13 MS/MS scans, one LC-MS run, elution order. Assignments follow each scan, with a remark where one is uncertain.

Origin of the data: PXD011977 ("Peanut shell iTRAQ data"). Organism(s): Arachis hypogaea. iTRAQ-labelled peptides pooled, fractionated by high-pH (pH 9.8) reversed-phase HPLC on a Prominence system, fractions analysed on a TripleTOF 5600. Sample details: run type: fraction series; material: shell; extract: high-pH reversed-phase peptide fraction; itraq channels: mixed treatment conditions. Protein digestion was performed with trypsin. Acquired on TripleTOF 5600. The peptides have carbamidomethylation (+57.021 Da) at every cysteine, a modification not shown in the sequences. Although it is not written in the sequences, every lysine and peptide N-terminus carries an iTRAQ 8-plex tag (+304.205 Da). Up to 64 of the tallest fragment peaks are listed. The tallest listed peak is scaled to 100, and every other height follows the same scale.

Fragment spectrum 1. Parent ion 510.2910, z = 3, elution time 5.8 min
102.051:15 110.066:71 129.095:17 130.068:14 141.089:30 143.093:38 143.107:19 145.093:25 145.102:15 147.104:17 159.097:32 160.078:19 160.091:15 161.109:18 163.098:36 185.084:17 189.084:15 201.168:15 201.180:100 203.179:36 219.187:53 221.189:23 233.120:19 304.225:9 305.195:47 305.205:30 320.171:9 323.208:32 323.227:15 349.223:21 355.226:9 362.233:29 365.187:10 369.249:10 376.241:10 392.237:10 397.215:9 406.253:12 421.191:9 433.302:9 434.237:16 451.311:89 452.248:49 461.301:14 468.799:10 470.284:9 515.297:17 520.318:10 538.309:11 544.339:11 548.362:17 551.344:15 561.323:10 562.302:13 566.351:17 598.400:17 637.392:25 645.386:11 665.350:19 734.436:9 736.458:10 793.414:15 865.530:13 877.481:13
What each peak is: y1 +K (451.311), y2 +D (566.351), y3 +A (637.392), y4 +V (736.458), b1 +M(ox) (452.248), b3 +VN (665.350), b4 +Q (793.414)
Top hit: M(ox)VNQVADK (secure, 99%)
Monoisotopic mass: 1527.8540 Da; Neutral mass: 1527.851 Da

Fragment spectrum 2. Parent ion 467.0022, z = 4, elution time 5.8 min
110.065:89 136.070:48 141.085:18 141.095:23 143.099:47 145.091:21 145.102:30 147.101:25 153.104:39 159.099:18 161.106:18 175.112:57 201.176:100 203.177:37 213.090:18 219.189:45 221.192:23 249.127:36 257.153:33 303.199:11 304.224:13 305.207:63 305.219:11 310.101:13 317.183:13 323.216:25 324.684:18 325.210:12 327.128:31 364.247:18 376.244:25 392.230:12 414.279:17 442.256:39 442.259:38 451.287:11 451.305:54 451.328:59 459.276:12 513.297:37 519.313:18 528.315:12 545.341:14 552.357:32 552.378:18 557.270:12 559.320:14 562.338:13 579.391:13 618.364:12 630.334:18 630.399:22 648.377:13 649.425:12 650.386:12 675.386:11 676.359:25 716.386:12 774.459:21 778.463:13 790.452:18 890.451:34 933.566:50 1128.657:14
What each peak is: y1 +K (451.305), y2 +T (552.357), y3^2 +P (325.210), b1 +H (442.259), b2 +A (513.297), b2^2 (257.153), b3 +Y (676.359), b5 +VD (890.451), a3 (648.377), whole tag (305.207)
Top hit: HAYVDPNDPTK (probable, 90%)
Monoisotopic mass: 1863.9940 Da; Protein: Uncharacterized protein (Ahy_A02g008876, A0A445EG41); Organism: Arachis hypogaea; Neutral mass: 1863.980 Da

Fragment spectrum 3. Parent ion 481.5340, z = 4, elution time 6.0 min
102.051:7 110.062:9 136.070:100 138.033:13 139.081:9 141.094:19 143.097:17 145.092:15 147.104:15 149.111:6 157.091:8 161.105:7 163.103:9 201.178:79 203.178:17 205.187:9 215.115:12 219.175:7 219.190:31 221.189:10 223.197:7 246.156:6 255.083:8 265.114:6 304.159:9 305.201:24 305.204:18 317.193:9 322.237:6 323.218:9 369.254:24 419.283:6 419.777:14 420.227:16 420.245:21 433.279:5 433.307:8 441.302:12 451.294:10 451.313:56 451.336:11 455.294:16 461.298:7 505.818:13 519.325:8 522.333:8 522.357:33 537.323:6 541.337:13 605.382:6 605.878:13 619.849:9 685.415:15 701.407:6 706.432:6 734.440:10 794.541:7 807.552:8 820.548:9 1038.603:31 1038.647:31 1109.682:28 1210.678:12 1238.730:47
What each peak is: y1 +K (451.313), y2 +A (522.357), y3 +Y (685.415), b1^2 +K (369.254), b2^2 +T (419.777), b3^2 +A (455.294), b4 +E (1038.647), b5 +A (1109.682), b6 +E (1238.730), b7^2 +Y (701.407), y1-18 (433.307), b2-18 (820.548)
Top hit: KTAEAEYAK (secure, 99%)
Monoisotopic mass: 1922.1241 Da; Protein: Mitochondrial import receptor subunit TOM20 (Ahy_B10g106081, A0A444X9R9); Organism: Arachis hypogaea; Neutral mass: 1922.107 Da

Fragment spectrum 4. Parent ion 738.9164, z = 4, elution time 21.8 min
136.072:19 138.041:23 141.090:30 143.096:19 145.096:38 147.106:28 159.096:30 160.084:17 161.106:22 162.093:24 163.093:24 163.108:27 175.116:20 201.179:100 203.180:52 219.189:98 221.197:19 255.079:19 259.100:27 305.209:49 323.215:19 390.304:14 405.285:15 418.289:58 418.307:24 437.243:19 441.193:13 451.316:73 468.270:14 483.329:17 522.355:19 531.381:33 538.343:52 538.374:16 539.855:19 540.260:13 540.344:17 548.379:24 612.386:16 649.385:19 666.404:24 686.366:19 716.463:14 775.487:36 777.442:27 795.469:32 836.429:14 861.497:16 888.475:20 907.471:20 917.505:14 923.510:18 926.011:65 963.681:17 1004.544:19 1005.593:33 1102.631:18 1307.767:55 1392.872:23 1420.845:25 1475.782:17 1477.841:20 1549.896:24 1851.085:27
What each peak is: y1 +K (451.316), y2 +S (538.343), y3 +Q (666.404), y6 +PLE (1005.593), y7 +P (1102.631), b1 +L (418.289), b2 +I (531.381), b3 +K (963.681), b4^2 +D (539.855), b6 +DN (1307.767), b7 +L (1420.845), b8 +E (1549.896), b11^2 +EDG (926.011), y3-17 (649.385), y4-18 (777.442), b10-18^2 (888.475), b11-17^2 (917.505), a1 (390.304), whole tag (305.209)
Top hit: LIKDDNLEEDGPPLEQSK (secure, 99%)
Monoisotopic mass: 2951.6220 Da; Neutral mass: 2951.636 Da

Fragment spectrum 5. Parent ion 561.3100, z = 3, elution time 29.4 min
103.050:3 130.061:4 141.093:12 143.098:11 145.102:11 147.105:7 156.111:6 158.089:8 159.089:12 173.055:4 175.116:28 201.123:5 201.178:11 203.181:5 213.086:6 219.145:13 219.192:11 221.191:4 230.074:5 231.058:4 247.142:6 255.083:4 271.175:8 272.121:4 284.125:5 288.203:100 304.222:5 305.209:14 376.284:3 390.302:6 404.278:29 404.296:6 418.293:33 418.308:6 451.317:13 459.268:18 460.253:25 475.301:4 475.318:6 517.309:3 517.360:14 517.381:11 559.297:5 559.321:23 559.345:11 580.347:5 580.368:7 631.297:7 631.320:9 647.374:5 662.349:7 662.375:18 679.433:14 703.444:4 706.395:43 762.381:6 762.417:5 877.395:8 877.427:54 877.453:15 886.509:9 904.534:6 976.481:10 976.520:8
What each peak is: y1 +R (175.116), y2 +I (288.203), y4 +GD (460.253), y5 +V (559.321), y6 +F (706.395), b1 +I (418.293), b2 +G (475.318), b4 +GD (647.374), b5 +D (762.381), b6 +D (877.427), b7 +V (976.481), y2-17 (271.175), a1 (390.302), int. GD (173.055), int. VF (247.142), int. VGD (272.121)
Top hit: IGGDDDVFVGDIR (probable, 90%)
Monoisotopic mass: 1680.8626 Da; Protein: NAD(P)-binding domain-containing protein (Ahy_B02g060727, A0A445AJ72); Organism: Arachis hypogaea; Neutral mass: 1680.908 Da

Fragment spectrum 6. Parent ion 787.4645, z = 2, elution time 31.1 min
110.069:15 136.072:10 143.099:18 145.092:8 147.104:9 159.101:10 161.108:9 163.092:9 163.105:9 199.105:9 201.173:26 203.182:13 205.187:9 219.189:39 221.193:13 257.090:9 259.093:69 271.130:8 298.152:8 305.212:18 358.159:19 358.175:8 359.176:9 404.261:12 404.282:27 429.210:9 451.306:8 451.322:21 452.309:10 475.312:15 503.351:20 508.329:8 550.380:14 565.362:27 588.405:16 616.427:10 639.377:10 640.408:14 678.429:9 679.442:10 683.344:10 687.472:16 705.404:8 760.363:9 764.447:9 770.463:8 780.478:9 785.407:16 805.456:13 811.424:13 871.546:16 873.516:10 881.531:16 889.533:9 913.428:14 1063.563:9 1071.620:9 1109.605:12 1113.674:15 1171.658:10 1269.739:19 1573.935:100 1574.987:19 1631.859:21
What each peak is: y1 +K (451.322), y3 +MG (639.377), y5 +GD (811.424), b1 +V (404.282), b2 +V (503.351), b3 +I (616.427), whole tag (305.212)
Top hit: VVIFGDMGK (probable, 90%)
Monoisotopic mass: 1572.9159 Da; Neutral mass: 1572.914 Da

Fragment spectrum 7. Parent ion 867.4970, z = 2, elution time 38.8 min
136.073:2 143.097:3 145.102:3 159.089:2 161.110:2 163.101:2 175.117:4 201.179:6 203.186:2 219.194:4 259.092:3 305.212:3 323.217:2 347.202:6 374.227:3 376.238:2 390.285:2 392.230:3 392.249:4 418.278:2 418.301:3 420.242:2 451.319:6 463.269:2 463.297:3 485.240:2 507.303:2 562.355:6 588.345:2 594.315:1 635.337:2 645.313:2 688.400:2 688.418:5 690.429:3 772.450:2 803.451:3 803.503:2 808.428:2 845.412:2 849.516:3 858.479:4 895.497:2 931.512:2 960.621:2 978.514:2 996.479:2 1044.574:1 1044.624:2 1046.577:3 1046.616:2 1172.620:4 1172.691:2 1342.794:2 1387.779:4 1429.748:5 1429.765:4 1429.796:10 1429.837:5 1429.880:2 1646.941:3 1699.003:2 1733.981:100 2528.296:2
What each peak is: y1 +R (175.117), y3 +AT (347.202), y6 +LLD (688.400), y9 +LQD (1044.574), y10 +Q (1172.620), b1 +S (392.249), b3 +AV (562.355), b5 +QL (803.503), b7 +QD (1046.577), b10 +LLD (1387.779), prec-18^2 (858.479), prec (1733.981), whole tag (305.212)
Top hit: SAVQLQDLLDATR (probable, 90%)
Monoisotopic mass: 1732.9626 Da; Neutral mass: 1732.979 Da

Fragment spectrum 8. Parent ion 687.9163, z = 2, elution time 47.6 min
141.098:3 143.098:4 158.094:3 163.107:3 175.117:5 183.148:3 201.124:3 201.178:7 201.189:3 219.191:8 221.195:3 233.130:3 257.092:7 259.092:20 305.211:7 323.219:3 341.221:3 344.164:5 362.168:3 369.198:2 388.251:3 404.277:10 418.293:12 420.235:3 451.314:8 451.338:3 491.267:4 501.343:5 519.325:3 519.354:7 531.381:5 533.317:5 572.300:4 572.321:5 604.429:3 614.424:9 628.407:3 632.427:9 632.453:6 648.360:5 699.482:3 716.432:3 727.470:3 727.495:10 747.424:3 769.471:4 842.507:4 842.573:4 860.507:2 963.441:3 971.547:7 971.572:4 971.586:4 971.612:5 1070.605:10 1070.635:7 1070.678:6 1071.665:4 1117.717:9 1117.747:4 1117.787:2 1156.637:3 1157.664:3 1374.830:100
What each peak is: y1 +R (175.117), y5 (628.407), y6 +V (727.495), y7 +D (842.507), y8 +E (971.547), b1 +V (404.277), b2 +E (533.317), b3 +D (648.360), b4 +V (747.424), b5 +L (860.507), y1-17 (158.094), b7-17 (1070.605), whole tag (305.211)
Top hit: VEDVLQVLR (secure, 99%)
Monoisotopic mass: 1373.8185 Da; Protein: Phosphoribosyl-AMP cyclohydrolase domain-containing protein (Ahy_B06g084447, A0A444YRX3); Organism: Arachis hypogaea; Neutral mass: 1373.818 Da

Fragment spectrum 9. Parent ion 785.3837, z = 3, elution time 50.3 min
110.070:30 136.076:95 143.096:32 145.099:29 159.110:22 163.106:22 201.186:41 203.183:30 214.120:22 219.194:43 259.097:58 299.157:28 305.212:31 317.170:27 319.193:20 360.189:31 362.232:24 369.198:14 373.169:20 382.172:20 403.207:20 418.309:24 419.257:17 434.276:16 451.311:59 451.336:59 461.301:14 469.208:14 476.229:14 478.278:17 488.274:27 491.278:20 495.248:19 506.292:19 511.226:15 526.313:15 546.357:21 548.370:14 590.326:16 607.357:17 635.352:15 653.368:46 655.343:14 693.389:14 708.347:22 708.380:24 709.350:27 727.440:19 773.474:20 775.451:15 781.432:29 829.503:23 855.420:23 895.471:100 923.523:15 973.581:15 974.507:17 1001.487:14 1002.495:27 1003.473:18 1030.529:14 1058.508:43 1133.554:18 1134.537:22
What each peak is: y7 (708.347), y8 +F (855.420), y9 +F (1002.495), b1 +G (362.232), b2 +G (419.257), b3 +S (506.292), b4 +F (653.368), b5 +Q (781.432), b6 +N (895.471), b7 +Y (1058.508), y4-17 (476.229), b3-18 (488.274), b4-18 (635.352), a7 (1030.529), Y immonium (136.076)
Top hit: GGSFQNYYMFFGGTNFGR (secure, 99%)
Monoisotopic mass: 2353.0893 Da; Protein: Beta-galactosidase (Ahy_B03g068786, A0A445AAT1); Organism: Arachis hypogaea; Neutral mass: 2353.129 Da

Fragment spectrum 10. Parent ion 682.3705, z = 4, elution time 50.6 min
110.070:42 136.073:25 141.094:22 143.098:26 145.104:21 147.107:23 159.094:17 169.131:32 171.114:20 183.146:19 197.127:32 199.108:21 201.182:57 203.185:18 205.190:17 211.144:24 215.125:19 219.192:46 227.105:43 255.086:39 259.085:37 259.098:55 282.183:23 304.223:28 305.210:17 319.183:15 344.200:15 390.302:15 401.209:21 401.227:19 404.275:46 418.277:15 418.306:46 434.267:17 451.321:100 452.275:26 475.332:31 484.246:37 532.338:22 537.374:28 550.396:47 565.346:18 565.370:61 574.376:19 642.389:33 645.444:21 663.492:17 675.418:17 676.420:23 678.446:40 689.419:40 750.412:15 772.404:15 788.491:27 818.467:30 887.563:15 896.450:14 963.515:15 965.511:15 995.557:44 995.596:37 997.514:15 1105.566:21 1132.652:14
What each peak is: y6 (642.389), y10 (995.557), b2 +LF (565.370), b3 +L (678.446), a1 (390.302), a2 (537.374), H immonium (110.070)
Top hit: LFLPEEEFGLDHPAANPLISGR (uncertain, 60%)
Neutral mass: 2725.453 Da

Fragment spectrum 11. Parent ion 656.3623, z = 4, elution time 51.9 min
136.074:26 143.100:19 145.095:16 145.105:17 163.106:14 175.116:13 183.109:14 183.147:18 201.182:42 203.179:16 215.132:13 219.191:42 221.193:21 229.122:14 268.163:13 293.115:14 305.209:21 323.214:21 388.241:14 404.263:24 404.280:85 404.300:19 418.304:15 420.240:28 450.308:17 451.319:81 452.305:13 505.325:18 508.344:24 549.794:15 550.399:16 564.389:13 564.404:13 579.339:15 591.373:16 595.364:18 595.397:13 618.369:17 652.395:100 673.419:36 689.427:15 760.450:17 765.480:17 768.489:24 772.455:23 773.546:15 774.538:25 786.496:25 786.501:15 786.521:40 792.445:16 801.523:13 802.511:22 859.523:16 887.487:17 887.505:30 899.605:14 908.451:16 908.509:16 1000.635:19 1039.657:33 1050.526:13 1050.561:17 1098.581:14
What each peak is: y1 +K (451.319), y4 +GGS (652.395), y5 +I (765.480), b1 +D (420.240)
Top hit: DFGSNREIRPPHFIGGSK (probable, 85%)
Monoisotopic mass: 2621.4288 Da; Neutral mass: 2621.420 Da

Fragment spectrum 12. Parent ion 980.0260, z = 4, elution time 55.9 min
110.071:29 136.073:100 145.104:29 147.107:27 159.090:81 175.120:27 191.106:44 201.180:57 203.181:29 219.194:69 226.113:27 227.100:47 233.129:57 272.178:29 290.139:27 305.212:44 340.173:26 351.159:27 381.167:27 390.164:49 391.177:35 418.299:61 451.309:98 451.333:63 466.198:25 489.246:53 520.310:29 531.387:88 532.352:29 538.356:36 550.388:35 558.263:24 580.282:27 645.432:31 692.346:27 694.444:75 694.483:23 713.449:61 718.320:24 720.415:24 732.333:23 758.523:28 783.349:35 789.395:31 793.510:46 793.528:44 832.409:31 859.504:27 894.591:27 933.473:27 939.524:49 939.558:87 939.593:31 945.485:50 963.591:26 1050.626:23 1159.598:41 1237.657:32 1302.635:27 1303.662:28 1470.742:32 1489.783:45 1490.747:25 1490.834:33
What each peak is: y1 +K (451.309), y2 +V (550.388), y3 +Y (713.449), y5 +PE (939.558), b1 +L (418.299), b2 +L (531.387), b3 +Y (694.444), b4 +V (793.510), b11 (1490.747), b6-18 (963.591), b7-18 (1050.626), int. PYE (390.164), Y immonium (136.073), whole tag (305.212)
Top hit: LLYVTSSYGSDIPYEVSSSVELNGLPEYVK (probable, 90%)
Monoisotopic mass: 3916.0495 Da; Protein: Agglutinin (Ahy_B09g099017, A0A444XSM6); Organism: Arachis hypogaea; Neutral mass: 3916.075 Da

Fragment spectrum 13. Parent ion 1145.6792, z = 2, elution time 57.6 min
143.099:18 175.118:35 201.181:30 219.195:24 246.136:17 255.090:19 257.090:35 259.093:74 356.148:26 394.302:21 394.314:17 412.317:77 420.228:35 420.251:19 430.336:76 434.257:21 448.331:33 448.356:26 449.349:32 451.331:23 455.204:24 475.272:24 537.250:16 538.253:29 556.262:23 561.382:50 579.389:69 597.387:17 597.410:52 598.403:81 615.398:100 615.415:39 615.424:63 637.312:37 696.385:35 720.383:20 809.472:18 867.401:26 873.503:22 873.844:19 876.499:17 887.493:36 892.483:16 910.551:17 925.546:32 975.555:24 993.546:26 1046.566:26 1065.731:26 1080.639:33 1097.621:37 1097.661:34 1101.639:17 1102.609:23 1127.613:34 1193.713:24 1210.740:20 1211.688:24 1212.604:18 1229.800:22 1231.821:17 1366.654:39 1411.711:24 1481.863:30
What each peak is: y1 +R (175.118), y8 (887.493), y10 +PI (1097.621), y14 (1481.863), b3 +DLY (696.385), b4 +L (809.472), b7 +TGL (1080.639), b8 +L (1193.713)
Top hit: DLYLTGLLPIPMNSIGLR (probable, 90%)
Monoisotopic mass: 2289.3073 Da; Neutral mass: 2289.344 Da